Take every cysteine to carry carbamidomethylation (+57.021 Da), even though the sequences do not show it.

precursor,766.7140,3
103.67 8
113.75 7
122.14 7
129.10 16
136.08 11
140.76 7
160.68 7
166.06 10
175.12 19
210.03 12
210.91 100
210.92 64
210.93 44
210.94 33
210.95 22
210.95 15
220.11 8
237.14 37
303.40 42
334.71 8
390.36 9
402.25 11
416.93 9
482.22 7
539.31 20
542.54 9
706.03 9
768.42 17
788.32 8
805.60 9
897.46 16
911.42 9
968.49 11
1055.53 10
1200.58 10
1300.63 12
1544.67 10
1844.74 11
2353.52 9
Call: VHKLNNYETGSSAETQHLNR
Estimated probability: 0.90
Molecular formula: C96H152N32O34
Mass error: +2.3 ppm
Intensity explained: 24%
Bond coverage: 9 of 19
Measured neutral mass: 2297.120 Da
Assignments: 136.08 (immonium Y); 175.12 (y1); 237.14 (b2); 402.25 (y3); 539.31 (y4); 768.42 (y6); 897.46 (y7); 968.49 (y8); 1055.53 (y9); 1300.63 (y12)

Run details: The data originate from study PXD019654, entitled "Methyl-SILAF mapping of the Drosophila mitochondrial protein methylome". The sample was prepared from Drosophila melanogaster. The digesting enzyme was trypsin. Ions fragmented via HCD.